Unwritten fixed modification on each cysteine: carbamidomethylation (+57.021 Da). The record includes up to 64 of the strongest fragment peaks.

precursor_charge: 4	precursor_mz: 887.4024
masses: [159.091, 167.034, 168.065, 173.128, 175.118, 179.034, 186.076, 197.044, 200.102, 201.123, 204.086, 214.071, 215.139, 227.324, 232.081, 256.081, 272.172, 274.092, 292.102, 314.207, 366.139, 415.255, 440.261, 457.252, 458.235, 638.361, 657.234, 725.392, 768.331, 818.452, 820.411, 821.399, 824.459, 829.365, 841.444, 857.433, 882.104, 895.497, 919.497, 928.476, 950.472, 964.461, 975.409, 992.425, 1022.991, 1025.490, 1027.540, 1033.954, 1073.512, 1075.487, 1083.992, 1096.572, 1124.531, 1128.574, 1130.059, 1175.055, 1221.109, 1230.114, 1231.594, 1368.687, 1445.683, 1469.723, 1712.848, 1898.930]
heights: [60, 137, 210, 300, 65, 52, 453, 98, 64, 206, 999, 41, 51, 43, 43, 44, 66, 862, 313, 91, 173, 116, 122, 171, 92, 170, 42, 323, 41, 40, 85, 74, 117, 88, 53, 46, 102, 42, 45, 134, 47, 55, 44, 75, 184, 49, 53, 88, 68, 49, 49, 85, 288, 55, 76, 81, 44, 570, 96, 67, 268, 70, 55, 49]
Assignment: NLM[Oxidation]AMAQETGDNLY[Phospho]WGSVTGSQSNAVSPTPAPR
Probability: 0.60
Alternative assignments: NLM[Oxidation]AMAQET[Phospho]GDNLYWGSVTGSQSNAVSPTPAPR [0.15]; NLMAM[Oxidation]AQET[Phospho]GDNLYWGSVTGSQSNAVSPTPAPR [0.15]
Observed mass: 3545.580 Da
Fragment matches (top candidate):
- 725.392: y_7
- 638.361: y_6
- 440.261: y_4
- 824.459: y_8
- 1096.572: y_11
- 1469.723: y_15
- 1368.687: y_14
- 272.172: y_2
- 175.118: y_1
- 159.091: W immonium
- 1712.848: y_18
- 1898.930: y_19
- 895.497: y_9

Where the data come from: The protein sample was treated with trypsin for digestion. Dissociation method: HCD.